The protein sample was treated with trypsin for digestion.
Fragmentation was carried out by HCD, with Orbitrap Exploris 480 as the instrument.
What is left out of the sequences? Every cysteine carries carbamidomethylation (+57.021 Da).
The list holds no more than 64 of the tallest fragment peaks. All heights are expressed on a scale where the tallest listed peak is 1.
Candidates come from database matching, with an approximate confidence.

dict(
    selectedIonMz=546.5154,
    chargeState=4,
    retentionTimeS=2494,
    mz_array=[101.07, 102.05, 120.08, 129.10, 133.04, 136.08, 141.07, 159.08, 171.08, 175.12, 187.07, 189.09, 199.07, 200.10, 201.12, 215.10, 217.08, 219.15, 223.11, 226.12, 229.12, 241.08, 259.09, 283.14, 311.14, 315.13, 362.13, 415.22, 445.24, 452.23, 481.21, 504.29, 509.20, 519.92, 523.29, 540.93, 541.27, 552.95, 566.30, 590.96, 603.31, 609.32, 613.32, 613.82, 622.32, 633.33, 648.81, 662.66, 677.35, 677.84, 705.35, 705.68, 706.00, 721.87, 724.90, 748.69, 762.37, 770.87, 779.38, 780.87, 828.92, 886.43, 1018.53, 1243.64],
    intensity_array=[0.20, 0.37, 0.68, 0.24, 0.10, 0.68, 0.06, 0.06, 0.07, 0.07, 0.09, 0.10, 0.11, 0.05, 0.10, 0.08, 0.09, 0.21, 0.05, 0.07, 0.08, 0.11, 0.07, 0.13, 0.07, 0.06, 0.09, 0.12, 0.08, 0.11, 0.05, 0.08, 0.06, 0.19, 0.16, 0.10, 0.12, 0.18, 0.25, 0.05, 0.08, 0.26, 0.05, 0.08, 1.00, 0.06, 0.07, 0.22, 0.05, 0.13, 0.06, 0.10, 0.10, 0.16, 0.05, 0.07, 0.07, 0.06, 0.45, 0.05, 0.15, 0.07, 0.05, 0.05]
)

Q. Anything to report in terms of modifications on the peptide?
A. None to report.

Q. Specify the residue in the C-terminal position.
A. The residue is arginine (R).

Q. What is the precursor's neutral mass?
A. The calculation (m/z − 1.00728) × 4 returns 2182.032 Da.

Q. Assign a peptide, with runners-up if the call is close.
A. {"ESYFVDAQPQQKEEGSKGR": "secure"}

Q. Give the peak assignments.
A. 101.07 immonium Q; 102.05 a1; 120.08 immonium F; 136.08 immonium Y; 159.08 internal DA-CO; 175.12 y1; 187.07 internal DA; 189.09 a2; 199.07 b2-H2O; 200.10 internal AQ; 215.10 internal VD; 217.08 b2; 226.12 internal QP; 241.08 internal EE-H2O; 259.09 internal EE; 283.14 internal YF-CO; 311.14 internal YF; 315.13 internal DAQ; 415.22 y11³⁺; 504.29 y5; 509.20 b4-H2O; 519.92 y14³⁺; 552.95 y15³⁺; 613.32 y11-H2O²⁺; 622.32 y11²⁺; 633.33 y6; 677.35 y12-H2O²⁺; 677.84 y12-NH3²⁺; 721.87 y13²⁺; 762.37 y7; 770.87 y14-NH3²⁺; 779.38 y14²⁺; 828.92 y15²⁺; 1018.53 y9; 1243.64 y11

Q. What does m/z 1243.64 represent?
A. What appears at m/z 1243.64 is y11, namely the last 11 residues (PQQKEEGSKGR), charge 1+.

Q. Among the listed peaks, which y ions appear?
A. y1, y5, y6, y7, y9, y11, y13, y14 and y15.

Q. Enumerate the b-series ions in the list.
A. b2.